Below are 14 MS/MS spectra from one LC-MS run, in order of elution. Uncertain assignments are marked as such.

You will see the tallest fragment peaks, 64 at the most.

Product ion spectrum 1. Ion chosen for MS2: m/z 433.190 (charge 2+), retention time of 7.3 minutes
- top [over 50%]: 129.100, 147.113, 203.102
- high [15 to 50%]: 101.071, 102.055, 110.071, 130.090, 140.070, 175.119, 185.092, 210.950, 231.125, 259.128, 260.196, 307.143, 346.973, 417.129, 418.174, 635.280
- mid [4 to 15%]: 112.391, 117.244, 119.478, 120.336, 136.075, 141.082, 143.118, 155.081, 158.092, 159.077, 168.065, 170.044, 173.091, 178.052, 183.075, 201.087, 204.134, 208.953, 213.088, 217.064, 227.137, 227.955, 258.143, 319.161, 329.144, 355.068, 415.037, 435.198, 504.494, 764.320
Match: TEAEQC[+57.0215]K (99%)
Marked peaks: {"immonium Q": 101.07, "immonium E": 102.06, "y1": 147.11, "a2": 203.10, "b2-H2O": 213.09, "y2": 307.14, "int AEQ": 329.14, "y3-NH3": 418.17, "y3": 435.20, "y5": 635.28, "y6": 764.32}

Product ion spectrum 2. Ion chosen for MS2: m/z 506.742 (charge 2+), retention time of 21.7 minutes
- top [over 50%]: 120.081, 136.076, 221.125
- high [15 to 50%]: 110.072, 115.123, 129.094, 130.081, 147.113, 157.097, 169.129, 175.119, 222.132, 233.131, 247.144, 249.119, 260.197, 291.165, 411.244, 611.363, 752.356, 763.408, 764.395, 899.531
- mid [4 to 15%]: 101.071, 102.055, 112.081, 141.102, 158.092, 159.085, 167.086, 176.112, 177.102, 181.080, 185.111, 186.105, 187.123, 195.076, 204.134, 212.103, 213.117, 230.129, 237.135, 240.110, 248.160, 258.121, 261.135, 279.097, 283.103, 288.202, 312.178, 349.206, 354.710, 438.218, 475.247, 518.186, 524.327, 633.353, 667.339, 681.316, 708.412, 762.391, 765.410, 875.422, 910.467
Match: M[+15.9949]LANFESGK (85%); or M[+15.9949]TPSYEIR (5%)
More than one peptide fits the precursor and some of the fragments.
Marked peaks under the best match: {"immonium E": 102.06, "immonium F": 120.08, "y1": 147.11, "y2": 204.13, "a2": 233.13, "y3": 291.17, "y6": 681.32, "y7": 752.36}
Likely interfering peptide: QEYDESGPSIVHR (3+), giving y1 175.12, y2 312.18, y3 411.24, y4 524.33, y5 611.36, y6 708.41

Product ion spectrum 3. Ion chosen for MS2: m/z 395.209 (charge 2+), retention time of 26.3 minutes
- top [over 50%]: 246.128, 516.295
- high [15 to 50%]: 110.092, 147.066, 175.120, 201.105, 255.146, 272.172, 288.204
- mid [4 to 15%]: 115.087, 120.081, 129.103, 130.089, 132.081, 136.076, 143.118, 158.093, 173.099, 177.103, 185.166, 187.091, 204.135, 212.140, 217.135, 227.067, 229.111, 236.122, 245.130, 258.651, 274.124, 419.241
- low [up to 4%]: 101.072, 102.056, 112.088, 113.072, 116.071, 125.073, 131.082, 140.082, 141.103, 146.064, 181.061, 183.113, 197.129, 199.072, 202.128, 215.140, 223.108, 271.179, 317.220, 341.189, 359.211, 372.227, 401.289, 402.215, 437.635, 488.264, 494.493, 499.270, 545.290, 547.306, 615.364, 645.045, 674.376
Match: MAAPMLR (75%)
Marked peaks: {"immonium R-NH3": 112.09, "y1-NH3": 158.09, "y1": 175.12, "int ML-CO": 217.14, "int ML": 245.13, "a3": 246.13, "y4^2+": 258.65, "y2-NH3": 271.18, "b3": 274.12, "y2": 288.20, "y3-NH3": 402.22, "y3": 419.24, "y4-NH3": 499.27, "y4": 516.30}

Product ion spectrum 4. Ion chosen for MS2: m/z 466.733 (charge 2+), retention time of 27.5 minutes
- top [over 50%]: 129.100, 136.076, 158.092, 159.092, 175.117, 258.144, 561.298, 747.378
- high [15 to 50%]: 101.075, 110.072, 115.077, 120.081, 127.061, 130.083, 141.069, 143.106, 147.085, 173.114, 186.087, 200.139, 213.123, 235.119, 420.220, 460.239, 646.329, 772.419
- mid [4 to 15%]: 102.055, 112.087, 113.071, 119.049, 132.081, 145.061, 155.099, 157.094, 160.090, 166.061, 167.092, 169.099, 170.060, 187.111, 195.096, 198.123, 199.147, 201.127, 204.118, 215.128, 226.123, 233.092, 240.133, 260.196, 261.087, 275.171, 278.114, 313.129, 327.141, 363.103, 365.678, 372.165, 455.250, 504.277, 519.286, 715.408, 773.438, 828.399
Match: NAWGSIER (98%)
Marked peaks: {"immonium E": 102.06, "immonium R-NH3": 112.09, "a2": 158.09, "immonium W": 159.09, "y1": 175.12, "b2": 186.09, "int GSI-H2O": 240.13, "int GSI": 258.14, "y6-NH3^2+": 365.68, "b3": 372.17, "y4": 504.28, "y5": 561.30, "y6": 747.38}

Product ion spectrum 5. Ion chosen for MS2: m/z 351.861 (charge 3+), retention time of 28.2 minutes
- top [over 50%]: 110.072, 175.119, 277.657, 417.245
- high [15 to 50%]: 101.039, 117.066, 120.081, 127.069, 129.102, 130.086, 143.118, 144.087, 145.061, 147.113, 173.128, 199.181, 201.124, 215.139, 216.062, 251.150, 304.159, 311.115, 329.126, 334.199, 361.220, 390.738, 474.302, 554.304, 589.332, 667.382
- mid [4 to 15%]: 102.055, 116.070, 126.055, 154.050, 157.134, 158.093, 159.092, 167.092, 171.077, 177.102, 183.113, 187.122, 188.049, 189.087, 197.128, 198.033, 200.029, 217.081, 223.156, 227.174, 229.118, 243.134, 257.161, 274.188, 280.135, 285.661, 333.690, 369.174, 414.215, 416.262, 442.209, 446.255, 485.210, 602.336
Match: GSELLHLER (99%)
Marked peaks: {"immonium E": 102.06, "immonium H": 110.07, "a2": 117.07, "b2": 145.06, "y1-NH3": 158.09, "y1": 175.12, "int SE-CO": 189.09, "int LL-CO": 199.18, "int EL-CO": 215.14, "int SE": 217.08, "int LH-CO": 223.16, "int LL": 227.17, "int EL": 243.13, "int LH": 251.15, "y4^2+": 277.66, "y2": 304.16, "y5^2+": 334.20, "b4-H2O": 369.17, "y6^2+": 390.74, "y3": 417.25, "y7-H2O^2+": 446.26, "y4": 554.30, "y5": 667.38}

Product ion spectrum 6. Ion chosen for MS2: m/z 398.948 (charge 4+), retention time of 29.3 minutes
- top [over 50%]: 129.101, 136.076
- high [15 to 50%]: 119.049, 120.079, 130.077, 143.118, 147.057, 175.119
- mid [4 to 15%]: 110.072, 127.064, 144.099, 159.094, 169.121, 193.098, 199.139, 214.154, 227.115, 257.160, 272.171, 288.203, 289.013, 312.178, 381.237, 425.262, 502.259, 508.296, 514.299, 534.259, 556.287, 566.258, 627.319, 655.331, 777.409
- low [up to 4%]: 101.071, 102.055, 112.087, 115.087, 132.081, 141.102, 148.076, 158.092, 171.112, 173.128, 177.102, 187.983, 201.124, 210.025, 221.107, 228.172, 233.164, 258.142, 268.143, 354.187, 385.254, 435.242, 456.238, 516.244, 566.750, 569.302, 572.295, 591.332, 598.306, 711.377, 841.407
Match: YGIKPEWM[+15.9949]M[+15.9949]IHR (90%)
Marked peaks: {"immonium E": 102.06, "immonium H": 110.07, "immonium R-NH3": 112.09, "immonium Y": 136.08, "y1-NH3": 158.09, "immonium W": 159.09, "y1": 175.12, "a2": 193.10, "y2": 312.18, "y3": 425.26, "y4-CH4SO": 508.30, "y8-CH4SO^2+": 534.26, "y8^2+": 566.26, "y4": 572.30, "y5-CH4SO": 655.33}

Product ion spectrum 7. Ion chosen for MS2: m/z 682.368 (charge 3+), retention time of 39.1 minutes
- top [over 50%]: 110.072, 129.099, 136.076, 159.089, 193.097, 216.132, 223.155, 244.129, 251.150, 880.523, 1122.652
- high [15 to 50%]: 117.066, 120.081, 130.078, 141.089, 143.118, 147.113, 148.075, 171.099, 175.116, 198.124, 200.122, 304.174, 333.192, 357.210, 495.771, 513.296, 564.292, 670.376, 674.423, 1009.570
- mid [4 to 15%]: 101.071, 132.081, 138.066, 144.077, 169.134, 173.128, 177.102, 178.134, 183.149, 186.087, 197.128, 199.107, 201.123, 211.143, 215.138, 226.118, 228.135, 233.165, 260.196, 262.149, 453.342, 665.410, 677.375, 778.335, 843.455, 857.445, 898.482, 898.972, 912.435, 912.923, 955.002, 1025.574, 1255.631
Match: HLAQNLIDDGPVRPSVWK (90%)
Marked peaks: {"immonium Q": 101.07, "immonium H": 110.07, "y1": 147.11, "immonium W": 159.09, "a2": 223.16, "b2": 251.15, "b3-H2O": 304.17, "y2": 333.19, "y9^2+": 513.30, "b5": 564.29, "b6": 677.38, "y9": 1025.57, "y11": 1255.63}

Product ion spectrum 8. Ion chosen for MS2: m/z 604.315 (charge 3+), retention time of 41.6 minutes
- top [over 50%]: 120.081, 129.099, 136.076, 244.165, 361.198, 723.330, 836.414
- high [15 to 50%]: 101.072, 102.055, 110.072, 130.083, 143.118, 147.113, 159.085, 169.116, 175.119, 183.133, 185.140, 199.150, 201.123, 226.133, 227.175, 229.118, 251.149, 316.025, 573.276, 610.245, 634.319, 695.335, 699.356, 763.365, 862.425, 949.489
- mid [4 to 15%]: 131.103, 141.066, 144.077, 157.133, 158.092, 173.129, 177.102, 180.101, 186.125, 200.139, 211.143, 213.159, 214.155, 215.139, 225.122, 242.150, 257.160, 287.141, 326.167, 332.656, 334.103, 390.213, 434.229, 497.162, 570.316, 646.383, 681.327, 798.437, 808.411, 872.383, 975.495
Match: LHDEDLLLVEGM[+15.9949]SVPK (99%)
Marked peaks: {"immonium E": 102.06, "immonium H": 110.07, "y1": 147.11, "y2": 244.17, "b2": 251.15, "int EGM[+15.9949]": 334.10, "int HDED": 497.16, "b5": 610.25, "y6": 634.32, "a6": 695.34, "b6": 723.33, "y7": 763.37, "y8-CH4SO": 798.44, "b7": 836.41, "y8": 862.43, "b8": 949.49}

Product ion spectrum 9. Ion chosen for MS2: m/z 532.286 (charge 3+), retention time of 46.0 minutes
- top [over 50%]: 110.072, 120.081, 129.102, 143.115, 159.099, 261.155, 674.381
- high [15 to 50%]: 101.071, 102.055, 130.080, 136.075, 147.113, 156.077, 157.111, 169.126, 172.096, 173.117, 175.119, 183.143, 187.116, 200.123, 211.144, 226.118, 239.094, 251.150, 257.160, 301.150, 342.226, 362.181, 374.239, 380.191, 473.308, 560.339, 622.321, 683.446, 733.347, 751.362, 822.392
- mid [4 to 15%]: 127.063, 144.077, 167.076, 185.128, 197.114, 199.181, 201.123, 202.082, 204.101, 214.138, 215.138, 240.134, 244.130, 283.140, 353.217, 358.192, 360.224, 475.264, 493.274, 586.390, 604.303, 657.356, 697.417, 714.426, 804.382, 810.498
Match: ELHLEEAVNSVLNK (99%)
Marked peaks: {"a1": 102.06, "immonium H": 110.07, "y1-H2O": 129.10, "y1": 147.11, "a2": 215.14, "y2-NH3": 244.13, "y2": 261.16, "int VNS-H2O": 283.14, "int VNS": 301.15, "b3-H2O": 362.18, "y3": 374.24, "b3": 380.19, "y4": 473.31, "b4-H2O": 475.26, "b4": 493.27, "y5": 560.34, "b5-H2O": 604.30, "b5": 622.32, "y6-NH3": 657.36, "y6": 674.38, "b6-H2O": 733.35, "b6": 751.36, "b7-H2O": 804.38, "b7": 822.39}

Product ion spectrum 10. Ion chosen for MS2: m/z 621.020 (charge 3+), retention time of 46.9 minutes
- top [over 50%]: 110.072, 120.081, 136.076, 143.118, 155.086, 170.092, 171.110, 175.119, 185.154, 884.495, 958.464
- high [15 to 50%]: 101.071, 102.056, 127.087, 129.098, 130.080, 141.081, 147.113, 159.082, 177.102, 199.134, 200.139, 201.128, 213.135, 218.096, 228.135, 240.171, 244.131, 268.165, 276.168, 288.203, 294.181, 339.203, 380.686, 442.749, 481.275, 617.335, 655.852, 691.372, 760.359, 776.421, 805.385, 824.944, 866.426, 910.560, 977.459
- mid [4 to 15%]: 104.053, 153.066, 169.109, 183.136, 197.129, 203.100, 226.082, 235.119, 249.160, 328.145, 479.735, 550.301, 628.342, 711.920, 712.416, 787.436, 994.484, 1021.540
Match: VLPGIAAAFHPGLAAAASAR (90%)
Marked peaks: {"immonium H": 110.07, "immonium F": 120.08, "y1": 175.12, "int LPG": 268.17, "int PGIA": 339.20, "y10^2+": 442.75, "int PGIAAA": 481.28, "y18^3+": 550.30, "y7": 617.34, "y14^2+": 655.85, "y15^2+": 691.37, "y8-H2O": 712.42, "y17^2+": 776.42, "y9": 787.44, "y18^2+": 824.94, "y10": 884.50, "y11": 1021.54}

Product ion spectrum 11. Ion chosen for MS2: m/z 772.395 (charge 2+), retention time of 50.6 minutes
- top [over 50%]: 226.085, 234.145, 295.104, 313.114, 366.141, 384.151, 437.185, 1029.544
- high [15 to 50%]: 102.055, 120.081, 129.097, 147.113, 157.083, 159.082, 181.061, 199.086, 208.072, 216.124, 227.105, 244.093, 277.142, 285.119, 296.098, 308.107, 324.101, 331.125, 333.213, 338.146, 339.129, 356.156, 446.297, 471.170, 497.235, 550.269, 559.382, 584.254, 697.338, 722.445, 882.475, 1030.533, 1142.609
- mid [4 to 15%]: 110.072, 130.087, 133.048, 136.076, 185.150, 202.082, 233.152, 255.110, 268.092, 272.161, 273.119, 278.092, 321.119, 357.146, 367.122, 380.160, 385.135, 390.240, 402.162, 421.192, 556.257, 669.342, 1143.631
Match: ENSALFC[+57.0215]YLLVSK (99%)
Marked peaks: {"a1": 102.06, "immonium F": 120.08, "y1-NH3": 130.09, "immonium Y": 136.08, "y1": 147.11, "int NS": 202.08, "b2-H2O": 226.09, "y2": 234.15, "b2": 244.09, "int NSA-H2O": 255.11, "int SAL": 272.16, "int NSA": 273.12, "int FC[+57.0215]": 308.11, "b3-H2O": 313.11, "int C[+57.0215]Y": 324.10, "b3": 331.13, "y3": 333.21, "b4-H2O": 384.15, "b4-NH3": 385.14, "int YLL": 390.24, "b4": 402.16, "int LFC[+57.0215]": 421.19, "int C[+57.0215]YL": 437.19, "y4": 446.30, "int FC[+57.0215]Y": 471.17, "b5-H2O": 497.24, "int C[+57.0215]YLL": 550.27, "y5": 559.38, "int LFC[+57.0215]Y": 584.25, "y6": 722.45, "y7": 882.48, "y8": 1029.54}

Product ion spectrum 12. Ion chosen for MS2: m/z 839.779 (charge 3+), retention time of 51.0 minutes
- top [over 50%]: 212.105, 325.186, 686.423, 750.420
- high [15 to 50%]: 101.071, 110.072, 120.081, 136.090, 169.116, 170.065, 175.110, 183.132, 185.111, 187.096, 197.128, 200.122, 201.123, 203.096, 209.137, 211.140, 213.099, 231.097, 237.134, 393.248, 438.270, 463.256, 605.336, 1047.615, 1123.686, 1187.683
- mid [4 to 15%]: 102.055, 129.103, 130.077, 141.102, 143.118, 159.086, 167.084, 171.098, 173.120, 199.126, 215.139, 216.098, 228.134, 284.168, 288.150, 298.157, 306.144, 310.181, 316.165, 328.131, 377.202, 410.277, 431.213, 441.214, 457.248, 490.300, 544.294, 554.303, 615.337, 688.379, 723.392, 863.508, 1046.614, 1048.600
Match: VTTELAQADSSQVPNLIPVLM[+15.9949]FK (90%)
Marked peaks: {"immonium Q": 101.07, "immonium E": 102.06, "immonium F": 120.08, "y1-H2O": 129.10, "b2": 201.12, "b4": 431.21, "y3": 441.21, "y4-CH4SO": 490.30, "b5": 544.29, "y4": 554.30, "b6": 615.34, "y6-CH4SO": 686.42, "y6": 750.42, "y7": 863.51, "y10-CH4SO": 1123.69, "y10": 1187.68}

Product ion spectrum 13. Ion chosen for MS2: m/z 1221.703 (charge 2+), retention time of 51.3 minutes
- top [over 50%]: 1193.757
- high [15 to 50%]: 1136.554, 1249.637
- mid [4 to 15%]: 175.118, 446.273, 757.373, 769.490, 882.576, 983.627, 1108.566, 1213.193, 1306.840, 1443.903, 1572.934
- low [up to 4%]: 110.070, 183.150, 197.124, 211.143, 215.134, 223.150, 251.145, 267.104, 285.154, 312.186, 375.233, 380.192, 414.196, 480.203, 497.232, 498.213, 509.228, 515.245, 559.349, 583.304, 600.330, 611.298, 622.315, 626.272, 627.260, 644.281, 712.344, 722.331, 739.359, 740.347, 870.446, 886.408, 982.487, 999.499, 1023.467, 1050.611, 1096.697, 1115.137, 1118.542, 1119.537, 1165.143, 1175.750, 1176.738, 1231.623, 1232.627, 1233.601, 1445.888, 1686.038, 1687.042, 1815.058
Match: ITENGLEIEHIPITLPIIASLR (99%)
Marked peaks: {"immonium H": 110.07, "y1": 175.12, "int IP-CO": 183.15, "int IP": 211.14, "int NGL": 285.15, "y3": 375.23, "int IEH": 380.19, "int ENGL": 414.20, "y4": 446.27, "b5-H2O": 497.23, "b5-NH3": 498.21, "b5": 515.25, "y5": 559.35, "b6-NH3": 611.30, "b7-H2O": 739.36, "b7-NH3": 740.35, "b7": 757.37, "y7": 769.49, "b8": 870.45, "y8": 882.58, "b9-NH3": 982.49, "y9": 983.63, "b9": 999.50, "y10": 1096.70, "a10": 1108.57, "b10-H2O": 1118.54, "b10-NH3": 1119.54, "b10": 1136.55, "y21^2+": 1165.14, "y11-H2O": 1175.75, "y11-NH3": 1176.74, "y11": 1193.76, "parent-NH3^2+": 1213.19, "b11-H2O": 1231.62, "b11-NH3": 1232.63, "b11": 1249.64, "y12": 1306.84, "y13": 1443.90, "y14": 1572.93, "y15": 1686.04, "y15 isotope": 1687.04, "y16": 1815.06}

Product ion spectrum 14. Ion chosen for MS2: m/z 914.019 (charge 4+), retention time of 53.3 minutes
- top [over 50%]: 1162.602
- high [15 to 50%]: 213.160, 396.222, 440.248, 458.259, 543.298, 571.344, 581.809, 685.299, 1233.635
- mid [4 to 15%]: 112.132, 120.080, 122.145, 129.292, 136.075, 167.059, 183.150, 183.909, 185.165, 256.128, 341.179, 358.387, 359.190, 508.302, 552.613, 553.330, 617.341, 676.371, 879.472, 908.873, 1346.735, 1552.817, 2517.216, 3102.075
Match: VLSSAIPVAGAPLVTATTTAVSSVLLAPSVFQQTVTR (60%)
Marked peaks: {"immonium F": 120.08, "a2": 185.17, "b2": 213.16, "int APS": 256.13, "int LSSA": 359.19, "int PVAGA": 396.22, "b5-H2O": 440.25, "b5": 458.26, "b6-H2O": 553.33, "b6": 571.34, "y10^2+": 581.81, "y11^2+": 617.34, "y7": 879.47, "y10": 1162.60, "y11": 1233.64, "y12": 1346.74}

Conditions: Sample organism: Homo sapiens. Sample conditions: strain: U2OS; material: cells; genotype: stable expression of 3xFlag-tagged C3orf33; treatment: anti-Flag affinity purification; medium: DMEM high glucose with 10% FBS; extract: anti-Flag bead eluate (3xFlag peptide competition). The peptides result from digestion with trypsin. The experiment used Q Exactive as its mass spectrometer.